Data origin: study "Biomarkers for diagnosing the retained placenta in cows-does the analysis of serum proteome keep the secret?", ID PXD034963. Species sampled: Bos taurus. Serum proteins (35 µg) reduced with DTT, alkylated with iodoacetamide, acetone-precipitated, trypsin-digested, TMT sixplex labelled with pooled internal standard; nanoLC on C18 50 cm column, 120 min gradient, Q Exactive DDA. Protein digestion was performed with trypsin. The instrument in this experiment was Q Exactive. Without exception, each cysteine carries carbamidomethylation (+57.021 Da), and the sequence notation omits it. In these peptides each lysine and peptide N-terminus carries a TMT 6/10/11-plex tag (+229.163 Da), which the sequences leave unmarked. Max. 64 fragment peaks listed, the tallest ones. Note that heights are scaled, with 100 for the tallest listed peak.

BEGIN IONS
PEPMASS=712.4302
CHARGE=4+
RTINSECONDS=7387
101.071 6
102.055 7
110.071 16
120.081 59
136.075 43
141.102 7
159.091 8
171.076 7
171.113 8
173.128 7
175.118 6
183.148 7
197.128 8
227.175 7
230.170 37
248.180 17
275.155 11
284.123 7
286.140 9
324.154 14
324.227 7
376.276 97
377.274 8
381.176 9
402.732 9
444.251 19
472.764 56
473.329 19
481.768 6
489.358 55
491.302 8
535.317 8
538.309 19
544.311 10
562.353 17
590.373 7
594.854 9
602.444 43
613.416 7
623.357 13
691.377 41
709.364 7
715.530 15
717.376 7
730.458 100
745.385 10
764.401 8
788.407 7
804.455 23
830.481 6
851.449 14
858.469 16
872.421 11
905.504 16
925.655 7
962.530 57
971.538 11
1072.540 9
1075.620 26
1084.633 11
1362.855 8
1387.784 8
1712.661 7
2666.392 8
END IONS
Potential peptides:
  GAWFLTGLLGAAPPEGPGPLLLIK: firm, 99%
Modified residues: only the fixed ones | Chemical formula: C132[13C]8H222N28[15N]2O32 | Calculated monoisotopic mass: 2845.6876 Da | Precursor mass error: +1.5 ppm | Share of listed intensity explained: 58% | Bond coverage: 13 of 23 | Protein match: Vitamin K-dependent protein Z (PROZ, P00744) | Observed mass: 2845.692 Da
What each peak is:
102.055,immonium E
120.081,immonium F
159.091,immonium W
171.113,int GL
227.175,int LL
230.170,tag ion
284.123,int PEG
324.154,int PPE
324.227,int PLL
376.276,y1+
381.176,int PPEG
489.358,y2+
544.311,b3+
602.444,y3+
691.377,b4+
715.530,y4+
730.458,y12++
804.455,b5+
905.504,b6+
925.655,y6+
962.530,b7+
1075.620,b8+
1362.855,y11+
1387.784,b12+